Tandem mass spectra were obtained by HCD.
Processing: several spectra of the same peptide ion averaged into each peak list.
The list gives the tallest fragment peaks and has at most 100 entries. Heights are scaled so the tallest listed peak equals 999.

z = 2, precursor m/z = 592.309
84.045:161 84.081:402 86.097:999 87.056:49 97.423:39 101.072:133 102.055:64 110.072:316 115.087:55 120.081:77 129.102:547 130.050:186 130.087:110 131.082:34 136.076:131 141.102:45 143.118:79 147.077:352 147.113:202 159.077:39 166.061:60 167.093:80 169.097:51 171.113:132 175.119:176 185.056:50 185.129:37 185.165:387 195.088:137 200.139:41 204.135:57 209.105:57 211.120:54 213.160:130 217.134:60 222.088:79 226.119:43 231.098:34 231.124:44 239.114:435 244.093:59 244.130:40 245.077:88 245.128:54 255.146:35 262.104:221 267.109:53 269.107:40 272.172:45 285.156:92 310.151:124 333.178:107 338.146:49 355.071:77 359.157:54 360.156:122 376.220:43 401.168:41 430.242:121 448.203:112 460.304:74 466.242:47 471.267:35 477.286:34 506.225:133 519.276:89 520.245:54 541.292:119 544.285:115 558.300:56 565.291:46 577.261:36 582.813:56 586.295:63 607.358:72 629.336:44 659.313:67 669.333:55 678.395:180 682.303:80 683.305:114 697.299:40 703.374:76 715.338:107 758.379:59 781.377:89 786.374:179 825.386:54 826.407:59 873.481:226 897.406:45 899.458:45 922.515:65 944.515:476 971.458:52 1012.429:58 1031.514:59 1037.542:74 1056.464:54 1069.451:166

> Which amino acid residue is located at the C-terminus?
Glutamine [Q].

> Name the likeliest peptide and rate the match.
VLKHEAPFDQ
Match confidence: 0.99

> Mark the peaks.
Imm-E-H2O: 84.045
Imm-K-NH3: 84.081
Imm-L/I: 86.097
Imm-Q: 101.072
Imm-E: 102.055
Imm-H: 110.072
Imm-F: 120.081
y1-NH3: 130.050
y1: 147.077
a2: 185.165
b2: 213.160
y2-H2O: 244.093
y2-NH3: 245.077
y2: 262.104
internal-HEA: 338.146
internal-PFD: 360.156
b4-H2O: 460.304
internal-KHEA: 466.242
y4: 506.225
b9^2: 519.276
y5: 577.261
b5: 607.358
b6: 678.395
b8: 922.515
y8: 971.458
b9: 1037.542

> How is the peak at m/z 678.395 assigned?
The ion at m/z 678.395 is b6, corresponding to the first 6 residues (VLKHEA), charge 1+.

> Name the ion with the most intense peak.
m/z 86.097: Imm-L/I, the immonium ion of leucine or isoleucine.

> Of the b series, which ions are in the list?
b2, b5, b6, b8 and b9.

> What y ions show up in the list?
y1, y2, y4, y5 and y8.